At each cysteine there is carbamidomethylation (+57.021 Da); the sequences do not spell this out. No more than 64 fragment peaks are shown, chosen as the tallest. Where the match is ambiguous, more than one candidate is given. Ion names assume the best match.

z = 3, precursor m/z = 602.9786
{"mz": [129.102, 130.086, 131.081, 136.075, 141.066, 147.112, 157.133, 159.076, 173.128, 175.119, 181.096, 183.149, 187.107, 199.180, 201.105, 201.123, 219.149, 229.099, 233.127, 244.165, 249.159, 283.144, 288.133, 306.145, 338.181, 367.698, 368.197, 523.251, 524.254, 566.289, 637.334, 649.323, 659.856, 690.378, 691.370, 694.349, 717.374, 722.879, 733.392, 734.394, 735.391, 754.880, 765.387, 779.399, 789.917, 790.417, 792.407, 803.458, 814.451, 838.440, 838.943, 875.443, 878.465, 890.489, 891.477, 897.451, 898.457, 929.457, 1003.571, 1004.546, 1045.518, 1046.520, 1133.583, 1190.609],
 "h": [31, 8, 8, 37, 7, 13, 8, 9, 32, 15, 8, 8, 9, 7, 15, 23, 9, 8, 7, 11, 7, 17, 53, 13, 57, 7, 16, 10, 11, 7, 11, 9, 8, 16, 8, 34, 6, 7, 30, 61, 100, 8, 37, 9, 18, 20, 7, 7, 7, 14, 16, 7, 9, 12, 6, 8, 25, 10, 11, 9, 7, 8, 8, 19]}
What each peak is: y2 (338.18), Y immonium (136.08), y7 (765.39), y6 (694.35), y15^2+ 13C (790.42), y12 (1190.61), y15^2+ (789.92), y16^2+ 13C (838.94), y1 (175.12), a2 (201.11), y16^2+ (838.44), y5 (637.33), b9 (929.46), y8 (878.47), y13^2+ (659.86), b2 (229.10), y11 (1133.58), y4 (566.29)
Likeliest peptide: MPPYKGPSAIAGALDYR
How sure: high
Formula: C82H127N21O23S
Calculated mass: 1805.9134 Da
Error: +0.3 ppm
Intensity explained: 33%
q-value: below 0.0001
Observed mass: 1805.914 Da
Stretches of unproven order: P3-Y4, P7-A9, L14-D15

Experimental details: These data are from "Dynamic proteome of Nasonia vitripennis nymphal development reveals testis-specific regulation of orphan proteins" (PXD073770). The sample was prepared from Nasonia vitripennis. Peptides were generated by digestion with trypsin. Instrument for these spectra: Q Exactive HF.